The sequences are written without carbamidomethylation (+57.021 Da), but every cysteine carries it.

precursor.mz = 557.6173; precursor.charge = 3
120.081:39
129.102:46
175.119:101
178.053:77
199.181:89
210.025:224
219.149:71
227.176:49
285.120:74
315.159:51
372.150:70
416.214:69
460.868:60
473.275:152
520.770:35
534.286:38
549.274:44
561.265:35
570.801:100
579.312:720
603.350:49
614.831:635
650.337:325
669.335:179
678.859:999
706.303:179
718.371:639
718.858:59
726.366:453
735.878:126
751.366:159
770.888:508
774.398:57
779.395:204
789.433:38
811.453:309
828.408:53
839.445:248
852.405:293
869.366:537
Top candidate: [Acetyl]-ASNGAAPDRWSNVKR - 0.99
Modifications: acetylation on the N-terminus
Formula: C70H111N25O23
Theoretical neutral mass: 1669.8285 Da
Precursor mass error: +1.0 ppm
Backbone bonds with an ion: 10 of 14
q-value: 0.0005
Stretches of unproven order: P7-D8, S11-K14
What each peak is:
120.081:39 ?
129.102:46 ?
175.119:101 y1
178.053:77 ?
199.181:89 ?
210.025:224 ?
219.149:71 ?
227.176:49 ?
285.120:74 ?
315.159:51 ?
372.150:70 b4
416.214:69 ?
460.868:60 ?
473.275:152 y7++
520.770:35 ?
534.286:38 ?
549.274:44 ?
561.265:35 ?
570.801:100 y9-NH3++
579.312:720 y9++
603.350:49 y5
614.831:635 y10++
650.337:325 y11++
669.335:179 ?
678.859:999 y12++
706.303:179 ?
718.371:639 ?
718.858:59 ?
726.366:453 ?
735.878:126 y13++
751.366:159 ?
770.888:508 y14-NH3++
774.398:57 ?
779.395:204 y14++
789.433:38 y6
811.453:309 ?
828.408:53 ?
839.445:248 ?
852.405:293 ?
869.366:537 ?

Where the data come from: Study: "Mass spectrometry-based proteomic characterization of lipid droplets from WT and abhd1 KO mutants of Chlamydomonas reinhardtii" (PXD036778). Source organism: Chlamydomonas reinhardtii. The protease used was trypsin. Instrument of acquisition: Q Exactive HF.